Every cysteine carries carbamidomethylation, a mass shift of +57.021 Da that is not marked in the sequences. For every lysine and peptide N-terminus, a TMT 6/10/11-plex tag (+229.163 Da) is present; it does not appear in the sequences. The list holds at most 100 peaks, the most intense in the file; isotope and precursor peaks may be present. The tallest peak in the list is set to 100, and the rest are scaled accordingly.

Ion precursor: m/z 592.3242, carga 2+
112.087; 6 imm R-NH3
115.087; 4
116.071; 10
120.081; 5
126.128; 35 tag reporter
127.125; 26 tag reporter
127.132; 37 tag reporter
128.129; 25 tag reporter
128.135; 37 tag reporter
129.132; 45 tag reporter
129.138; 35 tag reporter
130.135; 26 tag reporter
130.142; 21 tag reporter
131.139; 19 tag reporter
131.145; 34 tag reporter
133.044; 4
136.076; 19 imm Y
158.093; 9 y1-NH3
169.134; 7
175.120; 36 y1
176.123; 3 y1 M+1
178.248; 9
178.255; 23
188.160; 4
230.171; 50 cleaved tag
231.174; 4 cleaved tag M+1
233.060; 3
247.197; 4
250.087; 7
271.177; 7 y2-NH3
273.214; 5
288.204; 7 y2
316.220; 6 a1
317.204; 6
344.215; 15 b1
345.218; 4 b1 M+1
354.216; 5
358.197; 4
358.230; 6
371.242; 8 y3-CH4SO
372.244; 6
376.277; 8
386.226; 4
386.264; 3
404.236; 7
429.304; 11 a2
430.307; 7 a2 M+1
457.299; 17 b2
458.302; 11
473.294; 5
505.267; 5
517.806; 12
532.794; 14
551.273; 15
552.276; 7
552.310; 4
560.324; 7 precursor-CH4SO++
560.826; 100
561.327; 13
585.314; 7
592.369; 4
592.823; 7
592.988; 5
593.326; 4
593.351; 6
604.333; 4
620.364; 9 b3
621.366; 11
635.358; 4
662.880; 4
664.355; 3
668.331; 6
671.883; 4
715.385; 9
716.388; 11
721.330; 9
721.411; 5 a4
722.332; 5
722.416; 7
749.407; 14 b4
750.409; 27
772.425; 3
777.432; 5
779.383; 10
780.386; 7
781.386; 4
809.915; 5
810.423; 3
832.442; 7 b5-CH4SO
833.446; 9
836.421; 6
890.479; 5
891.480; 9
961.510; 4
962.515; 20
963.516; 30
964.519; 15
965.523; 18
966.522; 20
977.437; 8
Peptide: NIYEM[Oxidation]IR
How sure: 0.98
Modified residues: oxidation on M5
Elemental formula: C49[13C]4H87N12[15N]O15S
Monoisotopic mass: 1182.6270 Da
Precursor mass error: +5.8 ppm
Explained intensity: 48%
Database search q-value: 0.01
Source protein: GntR domain protein (Dhaf_4519, B8FWM2)
Neutral mass: 1182.634 Da
Residues whose order the peaks leave open: none

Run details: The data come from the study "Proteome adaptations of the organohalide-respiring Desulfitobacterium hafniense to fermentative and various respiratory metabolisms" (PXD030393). Sample from Desulfitobacterium hafniense DCB-2. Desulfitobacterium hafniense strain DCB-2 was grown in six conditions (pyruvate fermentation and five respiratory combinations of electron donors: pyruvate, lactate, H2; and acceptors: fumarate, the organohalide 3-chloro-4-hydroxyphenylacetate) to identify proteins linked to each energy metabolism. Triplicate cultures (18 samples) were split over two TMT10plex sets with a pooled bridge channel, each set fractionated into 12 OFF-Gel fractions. Sample details: strain: DCB-2; material: cells; extract: OFF-Gel peptide fraction; fraction: 06. Digestion of the proteins employed trypsin. Spectra from Orbitrap Fusion Lumos, fragmentation method HCD.